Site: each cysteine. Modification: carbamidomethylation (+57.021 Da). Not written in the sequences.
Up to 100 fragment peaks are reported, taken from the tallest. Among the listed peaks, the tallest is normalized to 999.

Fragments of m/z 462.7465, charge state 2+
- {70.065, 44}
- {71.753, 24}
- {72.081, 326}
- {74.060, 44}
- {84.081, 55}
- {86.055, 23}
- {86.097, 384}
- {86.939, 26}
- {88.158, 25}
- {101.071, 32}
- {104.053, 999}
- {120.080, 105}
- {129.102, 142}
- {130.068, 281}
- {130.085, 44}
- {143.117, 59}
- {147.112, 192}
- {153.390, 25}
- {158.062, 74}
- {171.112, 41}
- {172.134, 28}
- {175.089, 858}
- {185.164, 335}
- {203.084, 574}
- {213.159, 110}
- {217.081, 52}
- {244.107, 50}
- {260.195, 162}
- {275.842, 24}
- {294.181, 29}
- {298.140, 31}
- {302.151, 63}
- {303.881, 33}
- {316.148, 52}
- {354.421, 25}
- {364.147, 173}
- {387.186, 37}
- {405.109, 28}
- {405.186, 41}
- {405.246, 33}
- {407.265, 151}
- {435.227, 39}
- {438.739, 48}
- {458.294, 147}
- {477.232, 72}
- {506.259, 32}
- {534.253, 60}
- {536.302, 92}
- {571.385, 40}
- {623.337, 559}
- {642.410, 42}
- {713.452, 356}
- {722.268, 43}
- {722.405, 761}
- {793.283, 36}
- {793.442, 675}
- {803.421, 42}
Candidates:
1. AMVSEFLK (confidence 0.70)
2. AMVESFIK (confidence 0.20)
3. MASVEFIK (confidence 0.05)
More than one sequence is compatible with the scan.
Observed mass: 923.478 Da
Explained peaks for the leading candidate: 104.05 -> imm(M), 175.09 -> a2, 722.41 -> y6, 203.08 -> b2, 623.34 -> y5, 86.10 -> imm(L/I), 72.08 -> imm(V), 147.11 -> y1, 364.15 -> internal SEF, 260.20 -> y2, 407.27 -> y3, 129.10 -> y1-H2O, 120.08 -> imm(F), 536.30 -> y4, 477.23 -> internal SEFL, 302.15 -> b3, 84.08 -> imm(K-NH3), 217.08 -> internal SE, 316.15 -> internal VSE, 130.09 -> y1-NH3, 298.14 -> internal VSE-H2O

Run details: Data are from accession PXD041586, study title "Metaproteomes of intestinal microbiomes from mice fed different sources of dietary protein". Experimental condition: strain: C57BL/6J; material: feces; treatment: 20% casein protein diet. Cleavage enzyme: trypsin. Fragmentation by HCD; spectra measured on Q Exactive HF.